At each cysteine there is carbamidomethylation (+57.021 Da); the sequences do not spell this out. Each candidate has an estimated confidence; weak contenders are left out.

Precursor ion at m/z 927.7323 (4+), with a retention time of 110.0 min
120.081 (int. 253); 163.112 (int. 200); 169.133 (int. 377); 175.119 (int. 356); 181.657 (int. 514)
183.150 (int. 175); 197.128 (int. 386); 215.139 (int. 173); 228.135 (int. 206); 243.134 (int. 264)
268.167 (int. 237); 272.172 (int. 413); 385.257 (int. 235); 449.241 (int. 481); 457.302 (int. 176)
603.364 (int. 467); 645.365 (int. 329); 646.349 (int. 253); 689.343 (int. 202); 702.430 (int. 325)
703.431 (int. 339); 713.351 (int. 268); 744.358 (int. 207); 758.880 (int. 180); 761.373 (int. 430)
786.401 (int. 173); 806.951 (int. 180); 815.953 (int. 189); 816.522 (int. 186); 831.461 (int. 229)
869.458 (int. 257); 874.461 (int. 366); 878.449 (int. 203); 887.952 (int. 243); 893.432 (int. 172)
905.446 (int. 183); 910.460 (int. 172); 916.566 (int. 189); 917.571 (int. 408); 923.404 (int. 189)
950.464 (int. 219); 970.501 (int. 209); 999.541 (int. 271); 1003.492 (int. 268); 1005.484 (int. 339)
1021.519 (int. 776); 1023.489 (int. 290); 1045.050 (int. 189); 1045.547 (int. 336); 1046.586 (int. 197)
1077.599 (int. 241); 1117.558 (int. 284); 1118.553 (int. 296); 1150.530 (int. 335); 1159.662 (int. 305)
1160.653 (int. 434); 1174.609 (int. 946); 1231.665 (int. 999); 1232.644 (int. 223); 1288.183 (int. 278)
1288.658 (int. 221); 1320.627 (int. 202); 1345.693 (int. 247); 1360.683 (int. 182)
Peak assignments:
mz,ion
175.119,y1 +R
646.349,y5
761.373,y6 +D
874.461,y7 +L
1021.519,y8 +F
1231.665,y10 +PL
1345.693,y11 +N
887.952,y15^2
1174.609,y20^2
1288.183,y22^2 +NL
243.134,b2 +IE
1360.683,b13
744.358,y6-NH3
786.401,y13-NH3^2
1117.558,y19-NH3^2
215.139,a2
120.081,imm F
Rank 1: IELSSSQSTSINLPYITVDADKNPLFLDEQLTR (90%)
PTMs: none
Chemical formula: C163H263N41O57
Theoretical neutral mass: 3706.8942 Da
Precursor error: +1.6 ppm
Bond coverage: 11 of 32
Measured neutral mass: 3706.900 Da

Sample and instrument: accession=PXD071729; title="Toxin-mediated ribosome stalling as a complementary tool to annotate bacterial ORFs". The origin of the sample is Mycobacterium tuberculosis H37Rv. The proteins had been digested by trypsin. Tandem mass spectra were obtained on Orbitrap Eclipse.